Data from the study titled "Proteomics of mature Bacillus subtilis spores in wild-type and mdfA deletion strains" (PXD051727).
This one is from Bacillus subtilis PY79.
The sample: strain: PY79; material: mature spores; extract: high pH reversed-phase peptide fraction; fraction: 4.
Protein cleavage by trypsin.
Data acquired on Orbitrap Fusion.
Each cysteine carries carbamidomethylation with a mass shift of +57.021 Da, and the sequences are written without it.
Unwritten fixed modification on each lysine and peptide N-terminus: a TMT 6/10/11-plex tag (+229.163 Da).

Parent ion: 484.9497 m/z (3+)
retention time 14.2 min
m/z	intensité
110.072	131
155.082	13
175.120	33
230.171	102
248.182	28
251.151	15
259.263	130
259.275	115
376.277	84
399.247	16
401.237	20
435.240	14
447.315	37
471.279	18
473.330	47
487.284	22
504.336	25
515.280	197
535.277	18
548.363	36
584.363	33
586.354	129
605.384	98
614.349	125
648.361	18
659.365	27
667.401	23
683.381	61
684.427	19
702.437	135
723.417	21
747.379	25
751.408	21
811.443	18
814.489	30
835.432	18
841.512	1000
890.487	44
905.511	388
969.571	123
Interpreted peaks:
376.277	y1 +K
447.315	y2 +A
548.363	y3 +T
605.384	y4 +G
702.437	y5 +P
401.237	b2 +GN
515.280	b3 +N
614.349	b4 +V
751.408	b5 +H
684.427	y5-H2O
487.284	a3
586.354	a4
723.417	a5
110.072	imm H
230.171	whole tag
Candidates, best first:
- GNNVHPGTAK, 0.99
PTMs: only the fixed ones; Chemical formula: C57[13C]8H107N17[15N]2O18; Calculated monoisotopic mass: 1451.8251 Da; Error: +1.5 ppm; Matched intensity: 34%